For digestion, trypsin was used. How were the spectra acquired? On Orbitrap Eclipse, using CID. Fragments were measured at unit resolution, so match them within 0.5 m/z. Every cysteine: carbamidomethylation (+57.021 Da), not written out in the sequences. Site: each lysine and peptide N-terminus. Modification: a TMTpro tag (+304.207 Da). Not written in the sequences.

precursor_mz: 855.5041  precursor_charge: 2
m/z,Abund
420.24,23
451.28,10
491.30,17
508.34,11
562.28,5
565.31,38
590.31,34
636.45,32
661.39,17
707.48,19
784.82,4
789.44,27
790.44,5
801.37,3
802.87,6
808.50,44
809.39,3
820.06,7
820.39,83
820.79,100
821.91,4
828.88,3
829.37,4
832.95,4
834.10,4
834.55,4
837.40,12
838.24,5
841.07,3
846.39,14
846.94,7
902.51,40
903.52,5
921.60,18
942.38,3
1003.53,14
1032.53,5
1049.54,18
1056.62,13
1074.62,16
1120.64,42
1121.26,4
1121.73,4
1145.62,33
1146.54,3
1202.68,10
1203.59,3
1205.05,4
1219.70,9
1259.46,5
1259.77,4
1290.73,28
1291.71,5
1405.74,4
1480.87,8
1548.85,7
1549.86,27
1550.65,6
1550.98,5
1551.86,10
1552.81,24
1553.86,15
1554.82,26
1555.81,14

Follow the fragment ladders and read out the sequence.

From precursor m/z 855.5041 and charge 2+, the neutral mass comes to 1708.994 Da.

Take water plus a proton (19.018) as the start and read the y series from the C-terminus:
y1 451.28: +432.26 = K(+304.21)
y2 508.34: +57.06 = G
y3 565.31: +56.97 = G
y4 636.45: +71.14 = A
y5 707.48: +71.03 = A
y6 808.50: +101.02 = T
y7 921.60: +113.10 = L/I
y8 1049.54: +127.94 = Q
y9 1120.64: +71.10 = A
y10 1219.70: +99.06 = V
y11 1290.73: +71.03 = A
MH+ - last y ion: 419.27 = D with the terminal +304.21

b ladder (N-terminus first), start = proton (1.007):
b1 420.24: +419.23 = D with the terminal +304.21
b2 491.30: +71.06 = A
b3 590.31: +99.01 = V
b4 661.39: +71.08 = A
b5 789.44: +128.05 = Q
b6 902.51: +113.07 = L/I
b7 1003.53: +101.02 = T
b8 1074.62: +71.09 = A
b9 1145.62: +71.00 = A
b10 1202.68: +57.06 = G
b11 1259.77: +57.09 = G
Delta mass, final b ion to full peptide (MH+ minus water): 432.22 = K(+304.21)

Peptide match DAVAQITAAGGK; calc. mass 1708.997 Da. The steps do not tell L from I, so the letters chosen there are not shown by the ladders.

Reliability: 99%
Annotated peaks: 451.28 (y1), 508.34 (y2), 565.31 (y3), 636.45 (y4), 707.48 (y5), 808.50 (y6), 921.60 (y7), 1049.54 (y8), 1120.64 (y9), 1219.70 (y10), 1290.73 (y11), 420.24 (b1), 491.30 (b2), 590.31 (b3), 661.39 (b4), 789.44 (b5), 902.51 (b6), 1003.53 (b7), 1074.62 (b8), 1145.62 (b9), 1202.68 (b10), 1259.77 (b11), 1032.53 (y8-NH3), 1056.62 (b8-H2O), 562.28 (a3), 846.39 (p-H2O++), 809.39 (y6 M+1), 1146.54 (b9 M+1), 1203.59 (b10 M+1), 1291.71 (y11 M+1)